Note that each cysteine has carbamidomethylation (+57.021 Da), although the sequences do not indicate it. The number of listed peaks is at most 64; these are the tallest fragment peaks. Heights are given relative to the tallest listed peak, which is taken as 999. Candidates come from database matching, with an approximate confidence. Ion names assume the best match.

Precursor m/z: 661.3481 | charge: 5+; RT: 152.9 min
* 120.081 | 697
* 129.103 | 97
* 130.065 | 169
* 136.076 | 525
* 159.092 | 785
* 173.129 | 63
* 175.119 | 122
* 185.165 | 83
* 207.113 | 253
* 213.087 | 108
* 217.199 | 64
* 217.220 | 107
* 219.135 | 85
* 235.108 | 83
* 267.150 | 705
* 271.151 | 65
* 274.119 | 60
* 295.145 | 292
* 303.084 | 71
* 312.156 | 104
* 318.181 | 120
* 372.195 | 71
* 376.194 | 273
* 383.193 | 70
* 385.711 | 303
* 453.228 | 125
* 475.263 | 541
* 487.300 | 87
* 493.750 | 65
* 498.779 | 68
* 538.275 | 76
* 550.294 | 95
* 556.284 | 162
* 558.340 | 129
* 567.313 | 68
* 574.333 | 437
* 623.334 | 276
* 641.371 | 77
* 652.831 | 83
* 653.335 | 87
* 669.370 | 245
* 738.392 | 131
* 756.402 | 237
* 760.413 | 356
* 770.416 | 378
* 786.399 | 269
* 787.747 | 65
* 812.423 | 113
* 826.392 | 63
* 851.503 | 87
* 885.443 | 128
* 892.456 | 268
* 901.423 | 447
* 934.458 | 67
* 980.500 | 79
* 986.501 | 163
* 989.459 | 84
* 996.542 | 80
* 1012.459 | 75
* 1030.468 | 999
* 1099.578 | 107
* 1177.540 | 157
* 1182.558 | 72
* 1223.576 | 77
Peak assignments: 487.300 y4 | 558.340 y5 +A | 770.416 y7 +PD | 385.711 y7++ | 885.443 y8 +D | 986.501 y9 +T | 493.750 y9++ | 1099.578 y10 +L | 550.294 y10++ | 787.747 y22+++ | 271.151 b2 +NR | 556.284 b5 +PTS | 669.370 b6 +I | 756.402 b7 +S | 129.103 y1-H2O | 538.275 b5-H2O | 738.392 b7-H2O | 641.371 a6 | 136.076 Y immonium | 159.092 W immonium
Peptide candidates:
1) NRPTSISWDGLDSGKLYTLVLTDPDAPSRK - 90%
Backbone bonds with an ion: 11 of 29; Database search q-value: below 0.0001; Protein match: Phosphatidylethanolamine-binding protein 1 (PEBP1, P30086); Position in protein: 48-77; Observed mass: 3301.704 Da; Order not fixed by the main ion series: N1-R2, P3-S5, D9-V20, P24-D25, P27-K30
Probable co-eluting peptide: AYPDVAALSDGYWVVSNR, 3+, precursor 661.66. Ions: 175.119 y1 | 235.108 b2 | 376.194 y3 | 475.263 y4 | 574.333 y5 | 760.413 y6 | 980.500 y8 | 1182.558 y10

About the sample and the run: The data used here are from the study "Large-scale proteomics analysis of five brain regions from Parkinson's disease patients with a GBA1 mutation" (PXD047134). The origin of the sample is Homo sapiens. Conditions of this sample: material: brain tissue; clinical group: idiopathic Parkinson's disease. Peptides were produced with trypsin as the protease. Fragmentation: HCD; instrument: Q Exactive HF.